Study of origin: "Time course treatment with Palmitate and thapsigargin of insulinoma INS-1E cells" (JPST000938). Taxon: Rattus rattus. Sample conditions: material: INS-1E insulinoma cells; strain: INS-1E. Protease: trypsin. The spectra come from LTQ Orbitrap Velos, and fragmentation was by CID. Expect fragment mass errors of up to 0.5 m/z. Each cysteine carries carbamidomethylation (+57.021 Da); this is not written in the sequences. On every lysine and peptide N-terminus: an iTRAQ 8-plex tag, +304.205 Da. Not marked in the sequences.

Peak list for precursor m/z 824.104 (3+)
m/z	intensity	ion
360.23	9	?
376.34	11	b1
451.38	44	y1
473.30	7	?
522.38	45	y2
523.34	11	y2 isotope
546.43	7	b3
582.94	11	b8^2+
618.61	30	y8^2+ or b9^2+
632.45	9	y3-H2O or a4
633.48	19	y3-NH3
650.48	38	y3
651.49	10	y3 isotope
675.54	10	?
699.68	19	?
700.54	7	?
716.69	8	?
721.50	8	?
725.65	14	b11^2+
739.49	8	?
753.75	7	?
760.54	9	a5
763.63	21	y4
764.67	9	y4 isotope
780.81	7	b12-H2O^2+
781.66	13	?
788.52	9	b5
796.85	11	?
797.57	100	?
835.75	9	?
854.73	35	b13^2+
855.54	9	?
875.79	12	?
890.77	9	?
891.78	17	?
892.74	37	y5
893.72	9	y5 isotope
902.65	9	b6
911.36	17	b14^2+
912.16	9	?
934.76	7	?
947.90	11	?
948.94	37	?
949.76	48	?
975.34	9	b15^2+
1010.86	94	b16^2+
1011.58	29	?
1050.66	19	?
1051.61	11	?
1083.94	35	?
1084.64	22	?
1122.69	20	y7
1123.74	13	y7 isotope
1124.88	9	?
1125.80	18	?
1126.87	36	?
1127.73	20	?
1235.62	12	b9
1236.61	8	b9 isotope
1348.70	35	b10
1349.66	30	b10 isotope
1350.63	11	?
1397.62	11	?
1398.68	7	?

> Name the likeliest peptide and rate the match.
AGLNQNM(ox)DAITEELQAK (99%)

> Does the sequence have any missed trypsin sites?
No site was missed.

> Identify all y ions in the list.
y1, y2, y3, y4, y5 and y7.

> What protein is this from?
Microtubule-actin cross-linking factor 1 (Macf1, D3ZHV2, Rattus norvegicus), residues 2923 to 2939.

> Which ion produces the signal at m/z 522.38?
What appears at m/z 522.38 is y2, namely the last 2 residues (AK), charge 1+.